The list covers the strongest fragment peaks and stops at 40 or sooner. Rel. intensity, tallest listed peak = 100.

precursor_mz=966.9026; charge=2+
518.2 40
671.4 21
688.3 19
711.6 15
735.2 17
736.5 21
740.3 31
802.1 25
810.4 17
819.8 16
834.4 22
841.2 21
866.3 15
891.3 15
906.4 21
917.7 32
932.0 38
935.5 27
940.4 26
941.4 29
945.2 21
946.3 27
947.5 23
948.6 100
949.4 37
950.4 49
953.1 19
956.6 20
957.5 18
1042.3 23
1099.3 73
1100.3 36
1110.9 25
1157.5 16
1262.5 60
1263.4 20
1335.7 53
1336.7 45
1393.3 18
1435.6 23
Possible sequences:
  VVDLDEYGTDDDEYER 90%
Modifications: none | Chemical formula: C81H117N19O36 | Calculated monoisotopic mass: 1931.7909 Da | Error: -0.1 ppm | Backbone bonds with an ion: 6 of 15 | Source protein: NADPH--cytochrome P450 reductase (KP509_21G089000, A0A8T2SCW7) | Location: 105-120 | Species: Ceratopteris richardii | Stretches of unproven order: V2-D3, L4-E6, D10-R16
Interpreted peaks: {"671.4": "b6", "810.4": "y13^2+", "834.4": "b7", "891.3": "b8", "917.7": "y15^2+", "941.4": "y7", "1042.3": "y8", "1099.3": "y9", "1100.3": "y9 iso1", "1262.5": "y10", "1263.4": "y10 iso1"}

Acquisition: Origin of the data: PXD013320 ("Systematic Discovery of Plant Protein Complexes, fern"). Source species: Ceratopteris richardii. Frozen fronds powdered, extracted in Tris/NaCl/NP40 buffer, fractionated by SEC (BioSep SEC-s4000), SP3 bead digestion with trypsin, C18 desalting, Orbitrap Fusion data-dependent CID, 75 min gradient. Conditions of this sample: run type: fraction series; material: frond extract; extract: native extract, size exclusion chromatography. Digested with trypsin. Measured on Orbitrap Fusion. Low-resolution MS/MS; allow 0.5 m/z on fragment masses.